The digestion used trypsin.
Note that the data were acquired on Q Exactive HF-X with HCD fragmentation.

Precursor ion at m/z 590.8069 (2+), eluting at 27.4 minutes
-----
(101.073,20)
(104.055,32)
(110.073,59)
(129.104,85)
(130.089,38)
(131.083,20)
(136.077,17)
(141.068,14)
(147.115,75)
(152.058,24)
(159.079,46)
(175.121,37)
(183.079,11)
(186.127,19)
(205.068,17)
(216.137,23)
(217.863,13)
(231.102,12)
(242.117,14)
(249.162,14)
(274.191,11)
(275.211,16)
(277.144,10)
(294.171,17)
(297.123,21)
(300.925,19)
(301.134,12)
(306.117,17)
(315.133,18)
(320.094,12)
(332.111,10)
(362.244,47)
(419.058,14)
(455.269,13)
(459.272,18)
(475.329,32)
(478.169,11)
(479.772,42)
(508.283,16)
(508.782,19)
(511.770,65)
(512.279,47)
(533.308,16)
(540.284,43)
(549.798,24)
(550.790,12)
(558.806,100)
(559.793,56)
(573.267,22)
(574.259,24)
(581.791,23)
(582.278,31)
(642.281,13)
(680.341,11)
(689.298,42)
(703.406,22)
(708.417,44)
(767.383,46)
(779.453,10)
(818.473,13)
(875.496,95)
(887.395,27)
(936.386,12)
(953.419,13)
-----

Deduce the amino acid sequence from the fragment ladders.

The precursor has m/z 590.8069 and charge 2+, which gives a neutral mass of 1179.599 Da.

Take water plus a proton (19.018) as the start and read the y series from the C-terminus:
y1 147.115: +128.097 = K
y2 275.211: +128.096 = K
y3 362.244: +87.033 = S
y4 475.329: +113.085 = L/I
y 818.473: +343.144 = a gap, not read here
y 875.496: +57.023 = G
End of the y ladder to MH+: 305.11 = a gap, not read here

b ions, from the N-terminus, starting at a proton (1.007):
b2 159.079: +158.072 = maybe A + S, or G + T; order not shown
b3 306.117: +147.038 = M(+15.99)
b5 478.169: +172.052 = maybe D + G; order not shown

Between the cleavages of b 478.169 and y 818.473, by the precursor mass: 115.03 = D
Between the cleavages of b 478.169 and y 475.329, by the precursor mass: 228.12 = maybe D + L/I, or E + V; order not shown

Sequence with mass gaps: <158.072>M(ox)GD<228.12>LSKK. L is written for L/I.

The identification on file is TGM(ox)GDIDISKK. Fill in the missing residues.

TG weighs 158.069, for the gap of 158.072.
ID weighs 228.111, for the gap of 228.12.
The whole peptide comes to 1179.581 Da, against 1179.599 measured.

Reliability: near certain
Fragment annotation:
104.055  immonium M
129.104  y1-H2O
130.089  y1-NH3
131.083  a2
141.068  b2-H2O
147.115  y1
159.079  b2
242.117  b3-CH4SO
275.211  y2
306.117  b3
320.094  int(M(ox)GD)
362.244  y3
475.329  y4
478.169  b5
479.772  y9-CH4SO++
508.283  y10-CH4SO++
508.782  y10-CH4SO++ iso1
511.770  y9++
540.284  y10++
558.806  p-CH4SO++
642.281  b7-CH4SO
818.473  y7
875.496  y8